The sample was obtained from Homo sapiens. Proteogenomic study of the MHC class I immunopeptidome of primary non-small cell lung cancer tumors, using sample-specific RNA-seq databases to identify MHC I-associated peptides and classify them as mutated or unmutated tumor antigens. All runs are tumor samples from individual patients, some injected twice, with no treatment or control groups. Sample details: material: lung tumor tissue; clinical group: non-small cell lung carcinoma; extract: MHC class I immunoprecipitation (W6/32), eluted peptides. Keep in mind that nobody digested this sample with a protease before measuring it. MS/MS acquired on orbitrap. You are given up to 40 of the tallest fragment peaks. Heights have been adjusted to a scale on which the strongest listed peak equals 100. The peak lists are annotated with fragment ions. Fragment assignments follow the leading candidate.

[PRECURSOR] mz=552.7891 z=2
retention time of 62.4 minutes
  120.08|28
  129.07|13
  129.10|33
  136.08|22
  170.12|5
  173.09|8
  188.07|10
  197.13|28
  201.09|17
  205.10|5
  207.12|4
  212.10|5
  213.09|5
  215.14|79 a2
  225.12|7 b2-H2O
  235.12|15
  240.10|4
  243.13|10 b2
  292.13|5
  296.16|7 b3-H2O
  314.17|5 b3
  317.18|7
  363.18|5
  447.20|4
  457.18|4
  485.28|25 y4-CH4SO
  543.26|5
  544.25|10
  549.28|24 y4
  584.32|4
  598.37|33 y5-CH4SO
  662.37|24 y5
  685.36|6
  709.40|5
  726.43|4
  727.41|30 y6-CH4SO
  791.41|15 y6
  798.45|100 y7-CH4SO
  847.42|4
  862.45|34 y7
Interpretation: EIAEINRM(+15.99)I
Certainty: fairly confident, 85%
Runners-up: EIAELNRM(+15.99)I - doubtful, 15%
Modified residues: oxidation on M8
Molecular formula: C46H81N13O16S
Calculated monoisotopic mass: 1103.5645 Da
Error: -0.8 ppm
Explained intensity: 60%
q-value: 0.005
Order not fixed by the main ion series: E1-I2, N6-I9